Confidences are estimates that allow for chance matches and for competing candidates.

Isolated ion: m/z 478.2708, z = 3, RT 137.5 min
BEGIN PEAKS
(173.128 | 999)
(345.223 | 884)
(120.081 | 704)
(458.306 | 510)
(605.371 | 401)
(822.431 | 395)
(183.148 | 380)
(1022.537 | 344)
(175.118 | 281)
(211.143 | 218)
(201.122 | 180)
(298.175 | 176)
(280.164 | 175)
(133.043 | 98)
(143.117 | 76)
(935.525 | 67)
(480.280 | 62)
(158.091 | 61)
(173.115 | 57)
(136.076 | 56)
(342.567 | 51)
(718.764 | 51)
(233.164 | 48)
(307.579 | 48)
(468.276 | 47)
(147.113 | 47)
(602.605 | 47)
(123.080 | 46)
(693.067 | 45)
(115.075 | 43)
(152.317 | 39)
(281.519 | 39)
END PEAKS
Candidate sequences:
  SLPLSIGC[Carbamidomethyl]FIGLR, 99%
Modifications: carbamidomethylation on C8
Formula: C65H109N17O17S
Error: -0.2 ppm
Bonds covered: 8 of 12
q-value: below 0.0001
Order not fixed by the main ion series: S1-L2, S5-I6, G7-C8, G11-L12
Peak labels: 120.081 imm F, 133.043 imm C(cam), 158.091 y(1)-NH3, 173.115 y(3)²⁺, 173.128 a(2), 175.118 y(1), 183.148 LP-CO internal, 201.122 b(2), 211.143 LP internal, 280.164 b(3)-H2O, 298.175 b(3), 345.223 y(3), 458.306 y(4), 468.276 PLSIG internal, 480.280 b(5)-H2O, 605.371 y(5), 822.431 y(7), 1022.537 y(9)

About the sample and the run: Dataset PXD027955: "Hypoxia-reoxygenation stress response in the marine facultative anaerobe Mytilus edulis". Sample species: Mytilus edulis. The sample: material: digestive gland mitochondria; extract: phosphoprotein enrichment; treatment: hypoxia-reoxygenation (10 min anoxia, 15 min reoxygenation). The protease used was trypsin. Which instrument? Q Exactive.